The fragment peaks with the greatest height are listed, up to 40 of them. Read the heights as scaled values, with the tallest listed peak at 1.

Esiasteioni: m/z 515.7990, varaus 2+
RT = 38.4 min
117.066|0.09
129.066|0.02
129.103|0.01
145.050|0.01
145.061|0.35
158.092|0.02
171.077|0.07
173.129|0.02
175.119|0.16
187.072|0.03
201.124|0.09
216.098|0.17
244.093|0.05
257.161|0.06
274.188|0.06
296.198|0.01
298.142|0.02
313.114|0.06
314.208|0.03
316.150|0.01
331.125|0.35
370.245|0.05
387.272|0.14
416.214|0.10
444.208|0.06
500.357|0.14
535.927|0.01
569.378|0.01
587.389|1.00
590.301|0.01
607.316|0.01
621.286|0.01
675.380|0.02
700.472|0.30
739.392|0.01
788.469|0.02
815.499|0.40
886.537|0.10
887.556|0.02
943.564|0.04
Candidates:
#1 SGADISIIVR - 99%
Molecular formula: C44H79N13O15 | Explained intensity: 95% | Backbone bonds with an ion: 9 of 9 | Order not fixed by the main ion series: none
Peak labels: [(587.389, "y5+"), (815.499, "y7+"), (145.061, "b2+"), (331.125, "b4+"), (700.472, "y6+"), (216.098, "b3+"), (175.119, "y1+"), (500.357, "y4+"), (387.272, "y3+"), (416.214, "a5+"), (886.537, "y8+"), (201.124, "int IS"), (117.066, "a2+"), (274.188, "y2+"), (257.161, "y2-NH3+"), (313.114, "b4-H2O+"), (444.208, "b5+"), (244.093, "int GAD"), (370.245, "y3-NH3+"), (943.564, "y9+"), (187.072, "int AD"), (314.208, "int ISI"), (173.129, "int IS-CO"), (158.092, "y1-NH3+"), (129.066, "int GA"), (298.142, "int DIS-H2O"), (739.392, "b8-H2O+"), (316.150, "int DIS"), (296.198, "int ISI-H2O"), (569.378, "y5-H2O+")]

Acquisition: The sample was obtained from Homo sapiens. Fragment ions were generated by HCD.